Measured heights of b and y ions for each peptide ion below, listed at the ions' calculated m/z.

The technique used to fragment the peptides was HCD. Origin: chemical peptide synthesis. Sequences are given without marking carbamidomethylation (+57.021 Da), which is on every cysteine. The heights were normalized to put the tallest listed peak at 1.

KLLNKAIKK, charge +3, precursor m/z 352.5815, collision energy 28
(464.321 : 1.00) y8 2+
(459.329 : 0.68) y4
(407.779 : 0.63) y7 2+
(147.113 : 0.53) y1
(275.208 : 0.53) y2
(388.292 : 0.50) y3
(701.467 : 0.47) y6
(242.186 : 0.28) b2
(351.237 : 0.23) y6 2+
(469.313 : 0.23) b4
(587.424 : 0.20) y5
(230.168 : 0.18) y4 2+
(455.316 : 0.18) b8 2+
(814.551 : 0.15) y7
(355.270 : 0.10) b3
(597.408 : 0.10) b5
(668.445 : 0.10) b6
(781.529 : 0.08) b7
(294.216 : 0.05) y5 2+
(334.726 : 0.05) b6 2+

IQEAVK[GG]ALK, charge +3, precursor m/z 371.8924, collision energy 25
(573.372 : 1.00) y4
(331.234 : 0.95) y3
(147.113 : 0.84) y1
(242.150 : 0.77) b2
(260.197 : 0.60) y2
(442.230 : 0.49) b4
(371.193 : 0.35) b3
(743.477 : 0.25) y6
(541.298 : 0.24) b5
(672.440 : 0.24) y5
(372.242 : 0.21) y6 2+
(336.724 : 0.10) y5 2+
(287.190 : 0.06) y4 2+
(484.282 : 0.04) b8 2+
(854.473 : 0.04) b7
(872.520 : 0.04) y7
(436.764 : 0.03) y7 2+
(783.436 : 0.02) b6

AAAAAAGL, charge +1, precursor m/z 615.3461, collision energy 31
(356.193 : 1.00) b5
(427.230 : 0.70) b6
(285.156 : 0.54) b4
(484.251 : 0.24) b7
(214.119 : 0.20) b3
(331.198 : 0.14) y4
(402.235 : 0.07) y5
(189.123 : 0.06) y2
(260.160 : 0.06) y3
(473.272 : 0.05) y6
(143.081 : 0.03) b2
(132.102 : 0.01) y1

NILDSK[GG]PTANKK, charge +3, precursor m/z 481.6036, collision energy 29
(608.338 : 1.00) y10 2+
(658.388 : 0.96) y6
(551.796 : 0.40) y9 2+
(494.283 : 0.37) y8 2+
(228.134 : 0.25) b2
(147.113 : 0.09) y1
(450.767 : 0.09) y7 2+
(329.698 : 0.08) y6 2+
(460.288 : 0.07) y4
(543.277 : 0.07) b5
(561.336 : 0.06) y5
(389.251 : 0.05) y3
(664.880 : 0.05) y11 2+
(987.558 : 0.05) y8
(275.208 : 0.04) y2
(341.218 : 0.03) b3
(900.526 : 0.03) y7
(1102.585 : 0.03) y9
(456.245 : 0.02) b4
(648.849 : 0.02) b11 2+

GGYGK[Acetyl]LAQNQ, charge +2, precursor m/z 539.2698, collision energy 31
(261.119 : 1.00) y2
(147.076 : 0.74) y1
(505.241 : 0.67) b5
(573.299 : 0.35) y5
(618.325 : 0.32) b6
(460.215 : 0.27) y4
(278.114 : 0.19) b3
(389.178 : 0.19) y3
(689.362 : 0.19) b7
(335.135 : 0.16) b4
(817.420 : 0.08) b8

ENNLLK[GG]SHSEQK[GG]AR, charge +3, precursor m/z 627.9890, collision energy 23
(706.374 : 1.00) y10 2+
(649.832 : 0.60) y9 2+
(819.937 : 0.31) y12 2+
(528.763 : 0.30) y8 2+
(762.916 : 0.23) y11 2+
(358.136 : 0.11) b3
(244.093 : 0.10) b2
(471.220 : 0.10) b4
(584.304 : 0.10) b5
(832.427 : 0.05) y6
(485.247 : 0.04) y7 2+
(826.442 : 0.03) b6
(876.959 : 0.02) y13 2+
(246.156 : 0.01) y2
(416.717 : 0.01) y6 2+
(488.294 : 0.01) y3
(525.770 : 0.01) b8 2+
(569.286 : 0.01) b9 2+
(745.395 : 0.01) y5
(969.486 : 0.01) y7
(1056.518 : 0.01) y8

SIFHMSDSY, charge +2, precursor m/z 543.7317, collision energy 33
(182.081 : 1.00) y1
(269.113 : 0.41) y2
(485.251 : 0.40) b4
(818.350 : 0.30) b7
(616.291 : 0.24) b5
(471.172 : 0.18) y4
(905.382 : 0.16) b8
(201.123 : 0.14) b2
(886.340 : 0.14) y7
(703.323 : 0.09) b6
(739.272 : 0.04) y6
(384.140 : 0.03) y3
(602.213 : 0.03) y5
(348.192 : 0.02) b3
(409.679 : 0.01) b7 2+

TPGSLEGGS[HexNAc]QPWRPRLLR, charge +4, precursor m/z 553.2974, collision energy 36
(671.361 : 1.00) y16 3+
(199.108 : 0.53) b2
(813.447 : 0.42) y12 2+
(175.119 : 0.41) y1
(652.353 : 0.29) y15 3+
(585.648 : 0.27) y13 3+
(877.968 : 0.26) y13 2+
(547.341 : 0.23) y8 2+
(703.711 : 0.23) y17 3+
(343.161 : 0.11) b4
(256.129 : 0.09) b3
(623.343 : 0.09) y14 3+
(456.245 : 0.07) b5

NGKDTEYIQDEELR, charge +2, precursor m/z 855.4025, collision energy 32
(1410.638 : 1.00) y11
(1065.521 : 0.99) y8
(1295.611 : 0.70) y10
(902.458 : 0.69) y7
(789.374 : 0.59) y6
(1194.564 : 0.47) y9
(546.288 : 0.37) y4
(415.194 : 0.34) b4
(661.315 : 0.31) y5
(288.203 : 0.26) y2
(175.119 : 0.19) y1
(769.870 : 0.19) y12 2+
(645.284 : 0.16) b6
(798.381 : 0.16) y13 2+
(417.246 : 0.15) y3
(808.347 : 0.15) b7
(516.241 : 0.10) b5
(300.167 : 0.07) b3
(921.431 : 0.06) b8
(1049.490 : 0.06) b9
(1538.733 : 0.05) y12

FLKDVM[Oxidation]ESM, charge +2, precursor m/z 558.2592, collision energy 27
(150.058 : 1.00) y1
(855.359 : 0.88) y7
(237.090 : 0.85) y2
(879.428 : 0.61) b7
(483.734 : 0.55) b8 2+
(750.385 : 0.43) b6
(966.460 : 0.41) b8
(261.160 : 0.37) b2
(440.218 : 0.30) b7 2+
(603.350 : 0.25) b5
(375.696 : 0.23) b6 2+
(968.443 : 0.17) y8
(504.282 : 0.14) b4
(513.168 : 0.14) y4
(366.133 : 0.09) y3

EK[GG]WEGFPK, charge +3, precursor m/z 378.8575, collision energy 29
(244.166 : 1.00) y2
(448.255 : 0.34) y4
(577.298 : 0.20) y5
(147.113 : 0.19) y1
(763.377 : 0.10) y6
(372.188 : 0.06) b2
(391.234 : 0.06) y3
(558.267 : 0.05) b3

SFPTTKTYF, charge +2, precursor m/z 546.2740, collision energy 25
(429.224 : 1.00) y7 2+
(857.440 : 0.28) y7
(235.108 : 0.08) b2
(760.388 : 0.05) y6
(166.086 : 0.04) y1
(659.340 : 0.04) y5
(502.758 : 0.01) y8 2+
(926.462 : 0.01) b8

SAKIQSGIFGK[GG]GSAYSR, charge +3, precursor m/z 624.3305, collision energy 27
(640.305 : 1.00) y6
(543.770 : 0.40) y9 2+
(939.464 : 0.38) y8
(785.452 : 0.34) b8
(470.236 : 0.24) y8 2+
(672.367 : 0.24) b7
(1086.533 : 0.22) y9
(441.725 : 0.21) y7 2+
(583.283 : 0.19) y5
(400.255 : 0.14) b4
(496.251 : 0.14) y4
(932.520 : 0.14) b9
(616.343 : 0.13) b11 2+
(792.910 : 0.12) y14 2+
(882.443 : 0.12) y7
(856.958 : 0.11) y15 2+
(425.214 : 0.09) y3
(736.368 : 0.09) y13 2+
(528.314 : 0.08) b5
(262.151 : 0.06) y2
(287.171 : 0.06) b3
(600.312 : 0.06) y10 2+
(989.541 : 0.06) b10
(644.854 : 0.04) b12 2+
(159.076 : 0.03) b2
(175.119 : 0.03) y1
(393.229 : 0.03) b8 2+
(628.823 : 0.03) y11 2+
(336.687 : 0.02) b7 2+
(805.420 : 0.02) b15 2+

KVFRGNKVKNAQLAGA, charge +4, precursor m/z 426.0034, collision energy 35
(147.076 : 1.00) y2
(685.904 : 0.23) b12 2+
(457.605 : 0.21) b12 3+
(414.919 : 0.15) b11 3+
(621.875 : 0.13) b11 2+
(495.300 : 0.09) b13 3+
(742.446 : 0.09) b13 2+
(218.114 : 0.07) y3
(465.288 : 0.06) b8 2+
(415.753 : 0.04) b7 2+
(702.405 : 0.04) b6
(529.335 : 0.03) b9 2+
(586.357 : 0.03) b10 2+
(228.171 : 0.02) b2
(518.979 : 0.02) b14 3+
(830.500 : 0.02) b7
(929.568 : 0.02) b8
(537.986 : 0.01) b15 3+
(663.884 : 0.01) y13 2+